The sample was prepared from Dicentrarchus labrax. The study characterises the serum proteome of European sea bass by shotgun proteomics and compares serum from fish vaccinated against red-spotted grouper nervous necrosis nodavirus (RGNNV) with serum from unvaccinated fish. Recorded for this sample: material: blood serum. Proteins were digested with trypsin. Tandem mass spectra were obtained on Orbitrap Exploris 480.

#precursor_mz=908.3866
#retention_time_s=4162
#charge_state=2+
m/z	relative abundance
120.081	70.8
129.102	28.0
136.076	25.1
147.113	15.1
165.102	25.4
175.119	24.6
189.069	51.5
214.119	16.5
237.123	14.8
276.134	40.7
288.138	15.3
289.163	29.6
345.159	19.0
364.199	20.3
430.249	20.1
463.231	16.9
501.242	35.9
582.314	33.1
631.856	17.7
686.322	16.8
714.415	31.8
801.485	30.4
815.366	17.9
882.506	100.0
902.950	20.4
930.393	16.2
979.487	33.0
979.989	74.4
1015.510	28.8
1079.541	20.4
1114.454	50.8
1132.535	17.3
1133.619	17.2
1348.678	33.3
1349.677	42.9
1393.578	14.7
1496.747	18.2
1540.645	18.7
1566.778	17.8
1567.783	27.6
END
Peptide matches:
  FQFNFW[Oxidation]DEGQPDNR: 0.70
Measured neutral mass: 1814.759 Da
Ion assignments:
120.081: imm(F)
175.119: y1
276.134: b2
289.163: y2
501.242: y4
686.322: y6
815.366: y7
930.393: y8
1114.454: y9-H2O
1393.578: y11
1540.645: y12